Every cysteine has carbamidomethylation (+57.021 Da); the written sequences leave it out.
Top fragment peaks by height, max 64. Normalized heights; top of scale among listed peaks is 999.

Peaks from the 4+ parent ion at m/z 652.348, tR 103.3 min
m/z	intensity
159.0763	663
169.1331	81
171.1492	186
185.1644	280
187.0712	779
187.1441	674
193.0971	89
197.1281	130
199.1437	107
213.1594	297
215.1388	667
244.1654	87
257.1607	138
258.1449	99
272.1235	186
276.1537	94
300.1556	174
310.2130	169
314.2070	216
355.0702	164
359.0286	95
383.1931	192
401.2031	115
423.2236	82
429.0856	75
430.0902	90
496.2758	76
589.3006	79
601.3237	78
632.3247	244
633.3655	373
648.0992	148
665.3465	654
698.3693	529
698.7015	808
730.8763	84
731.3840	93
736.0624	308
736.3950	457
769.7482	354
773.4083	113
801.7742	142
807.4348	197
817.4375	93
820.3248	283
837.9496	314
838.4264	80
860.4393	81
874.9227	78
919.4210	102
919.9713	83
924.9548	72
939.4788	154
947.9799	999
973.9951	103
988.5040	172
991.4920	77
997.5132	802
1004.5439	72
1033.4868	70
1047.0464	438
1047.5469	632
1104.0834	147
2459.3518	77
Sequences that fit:
  GELTIVVGGDKEKFEENKPLFEK 0.90
PTMs: none; Monoisotopic mass: 2605.3639 Da; Bonds covered: 10 of 22; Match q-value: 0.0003; Residues the ladder does not order: G1-E2, G8-E15, E16-K18, P19-L20, E22-K23
Peaks accounted for:
m/z 159.0763: a2
m/z 171.1492: internal VV-CO
m/z 185.1644: internal IV-CO
m/z 187.0712: b2
m/z 187.1441: internal LT-CO
m/z 197.1281: internal LT-H2O
m/z 199.1437: internal VV
m/z 213.1594: internal IV
m/z 215.1388: internal LT
m/z 258.1449: y2-H2O
m/z 276.1537: y2
m/z 300.1556: b3
m/z 314.2070: internal TIV
m/z 383.1931: b4-H2O
m/z 401.2031: b4
m/z 423.2236: y3
m/z 496.2758: b5-H2O
m/z 632.3247: y16^3
m/z 633.3655: y5
m/z 665.3465: y17^3
m/z 698.3693: y18^3
m/z 698.7015: y18^3 13C
m/z 736.0624: y19^3
m/z 736.3950: y19^3 13C
m/z 769.7482: y20^3
m/z 807.4348: y21^3
m/z 947.9799: y16^2
m/z 988.5040: y17-H2O^2
m/z 997.5132: y17^2
m/z 1004.5439: y8
m/z 1047.0464: y18^2
m/z 1047.5469: y18^2 13C

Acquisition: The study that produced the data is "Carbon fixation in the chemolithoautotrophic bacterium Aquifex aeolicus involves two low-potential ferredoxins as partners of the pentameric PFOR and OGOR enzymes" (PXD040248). Species: Aquifex aeolicus. Shotgun proteomic profiling of the chemolithoautotrophic hyperthermophile Aquifex aeolicus grown on hydrogen, thiosulfate and CO2, to check which carbon fixation enzymes (reverse TCA cycle, putative Wood-Ljungdahl-like pathway) are produced. These two runs are duplicate total-protein extracts prepared with the S-Trap method; there is no experimental contrast. The sample: strain: VF5; material: cells; medium: SME mineral medium with H2/CO2 and thiosulfate; time: late exponential phase; extract: soluble fraction. Proteins were proteolysed with trypsin. The instrument was Q Exactive, and the fragmentation method was HCD.